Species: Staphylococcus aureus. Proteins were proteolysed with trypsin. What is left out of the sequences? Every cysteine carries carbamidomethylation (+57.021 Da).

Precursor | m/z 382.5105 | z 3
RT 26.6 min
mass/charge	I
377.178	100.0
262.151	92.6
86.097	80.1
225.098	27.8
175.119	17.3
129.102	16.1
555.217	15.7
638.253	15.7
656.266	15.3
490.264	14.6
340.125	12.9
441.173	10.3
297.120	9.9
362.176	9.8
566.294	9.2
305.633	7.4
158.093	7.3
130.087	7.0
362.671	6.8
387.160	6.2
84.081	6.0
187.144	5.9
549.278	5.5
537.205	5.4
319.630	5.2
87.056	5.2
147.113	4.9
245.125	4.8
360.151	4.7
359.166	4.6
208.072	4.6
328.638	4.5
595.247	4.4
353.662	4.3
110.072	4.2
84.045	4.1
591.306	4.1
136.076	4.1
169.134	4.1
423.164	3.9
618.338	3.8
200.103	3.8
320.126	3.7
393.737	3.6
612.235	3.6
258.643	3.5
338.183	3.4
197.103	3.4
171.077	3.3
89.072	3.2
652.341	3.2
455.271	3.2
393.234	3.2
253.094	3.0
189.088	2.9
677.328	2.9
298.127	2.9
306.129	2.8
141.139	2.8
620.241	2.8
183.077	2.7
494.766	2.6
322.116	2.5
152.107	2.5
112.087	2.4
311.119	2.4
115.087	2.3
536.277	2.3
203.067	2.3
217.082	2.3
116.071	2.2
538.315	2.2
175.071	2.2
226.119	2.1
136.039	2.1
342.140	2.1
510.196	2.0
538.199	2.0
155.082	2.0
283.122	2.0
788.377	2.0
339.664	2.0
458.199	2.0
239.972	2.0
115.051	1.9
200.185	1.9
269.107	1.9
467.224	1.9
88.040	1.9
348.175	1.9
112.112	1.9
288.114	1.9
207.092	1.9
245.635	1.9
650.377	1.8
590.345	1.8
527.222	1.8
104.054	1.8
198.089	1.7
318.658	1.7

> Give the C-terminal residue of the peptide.
Arginine [R].

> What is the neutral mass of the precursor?
1144.510 Da [(m/z − 1.00728) × 3].

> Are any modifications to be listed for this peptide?
Nope.

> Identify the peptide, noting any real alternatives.
1) SHDTNTIDSR - 99%

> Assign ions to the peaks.
L/I immonium 86.097
N immonium 87.056
D immonium 88.040
H immonium 110.072
R-NH3 immonium 112.087
y1-NH3 158.093
internal-DS-CO 175.071
y1 175.119
internal-DT-CO 189.088
a2 197.103
internal-DS 203.067
internal-DT 217.082
b2 225.098
y2-NH3 245.125
y4++ 245.635
internal-HD 253.094
y2 262.151
b5-H2O++ 269.107
b6-H2O++ 319.630
b6-NH3++ 320.126
b3-H2O 322.116
b6++ 328.638
b3 340.125
y3-H2O 359.166
y3-NH3 360.151
y3 377.178
b4-H2O 423.164
b4 441.173
y4 490.264
a5 527.222
b5-H2O 537.205
b5 555.217
y5 591.306
b6-H2O 638.253
b6 656.266

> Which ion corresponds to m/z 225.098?
The m/z 225.098 peak is b2, meaning the first 2 residues (SH), charge 1+.

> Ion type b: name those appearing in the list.
b2, b3, b4, b5 and b6.

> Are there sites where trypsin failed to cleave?
Zero.

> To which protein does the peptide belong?
Probable quinol oxidase subunit 3 (qoxC, Q99V38), residues 2 to 11.